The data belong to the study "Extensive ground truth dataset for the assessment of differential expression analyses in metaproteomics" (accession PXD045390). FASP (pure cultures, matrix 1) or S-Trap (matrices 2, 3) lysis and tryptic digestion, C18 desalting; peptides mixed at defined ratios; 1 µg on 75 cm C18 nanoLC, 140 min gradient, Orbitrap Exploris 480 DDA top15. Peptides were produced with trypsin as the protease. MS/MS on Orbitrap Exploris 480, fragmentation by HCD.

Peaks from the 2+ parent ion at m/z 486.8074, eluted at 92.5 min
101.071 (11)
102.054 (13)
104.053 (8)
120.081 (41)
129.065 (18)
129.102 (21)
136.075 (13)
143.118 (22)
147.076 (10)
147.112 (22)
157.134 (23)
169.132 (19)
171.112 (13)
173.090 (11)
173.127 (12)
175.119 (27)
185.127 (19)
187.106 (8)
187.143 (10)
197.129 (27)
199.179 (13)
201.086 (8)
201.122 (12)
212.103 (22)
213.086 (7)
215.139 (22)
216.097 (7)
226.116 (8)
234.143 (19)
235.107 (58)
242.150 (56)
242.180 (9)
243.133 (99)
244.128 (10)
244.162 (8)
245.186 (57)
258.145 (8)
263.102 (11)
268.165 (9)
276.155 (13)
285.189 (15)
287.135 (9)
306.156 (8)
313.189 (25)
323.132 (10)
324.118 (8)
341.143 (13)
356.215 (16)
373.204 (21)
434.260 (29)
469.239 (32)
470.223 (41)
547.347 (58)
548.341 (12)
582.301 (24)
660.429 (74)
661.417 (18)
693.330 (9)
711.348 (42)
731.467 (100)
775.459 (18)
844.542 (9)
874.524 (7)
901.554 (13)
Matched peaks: 147.112 y1; 234.143 y2; 434.260 y4; 547.347 y5; 660.429 y6; 731.467 y7; 844.542 y8; 129.065 b2; 242.150 b3; 313.189 b4; 129.102 y1-H2O; 101.071 a2; 285.189 a4
Suggested sequence: AGLAILSLSK [99%]
Calculated monoisotopic mass: 971.6015 Da
Precursor mass error: -1.3 ppm
Share of listed intensity explained: 32%
Observed mass: 971.600 Da
Residues the ladder does not order: A1-G2, S7-L8